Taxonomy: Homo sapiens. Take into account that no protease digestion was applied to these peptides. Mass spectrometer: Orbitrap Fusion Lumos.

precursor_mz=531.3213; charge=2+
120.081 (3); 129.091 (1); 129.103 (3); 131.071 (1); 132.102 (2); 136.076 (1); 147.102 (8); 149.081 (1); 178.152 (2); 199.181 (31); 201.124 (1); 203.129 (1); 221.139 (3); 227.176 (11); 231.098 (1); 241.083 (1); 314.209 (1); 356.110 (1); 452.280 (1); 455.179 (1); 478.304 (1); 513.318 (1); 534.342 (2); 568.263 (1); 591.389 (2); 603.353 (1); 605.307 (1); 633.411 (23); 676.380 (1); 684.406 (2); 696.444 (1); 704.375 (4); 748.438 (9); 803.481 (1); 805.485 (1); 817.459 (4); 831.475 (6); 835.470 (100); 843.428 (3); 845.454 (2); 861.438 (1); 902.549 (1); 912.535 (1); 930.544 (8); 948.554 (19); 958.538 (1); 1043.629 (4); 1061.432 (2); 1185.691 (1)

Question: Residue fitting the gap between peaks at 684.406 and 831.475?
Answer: The gap is 147.069, which matches phenylalanine (F), residue mass 147.068.

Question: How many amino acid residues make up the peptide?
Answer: Residues: 9.

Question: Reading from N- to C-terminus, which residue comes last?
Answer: It is leucine or isoleucine (L/I).

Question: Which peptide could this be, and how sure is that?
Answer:
1) LLSDVRFVL - near certain, 99%

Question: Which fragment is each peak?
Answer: 120.08 = imm F; 132.10 = y1+; 199.18 = a2+; 201.12 = internal LS; 227.18 = b2+; 314.21 = b3+; 534.34 = y4+; 633.41 = y5+; 684.41 = b6+; 748.44 = y6+; 803.48 = a7+; 817.46 = y7-H2O+; 831.48 = b7+; 835.47 = y7+; 902.55 = a8+; 912.54 = b8-H2O+; 930.54 = b8+; 948.55 = y8+
Another precursor seems to contribute: EEDVLKFLA, charge 2, m/z 532.29; its peaks: 478.30 = y4+; 591.39 = y5+; 805.49 = y7+; 861.44 = b7+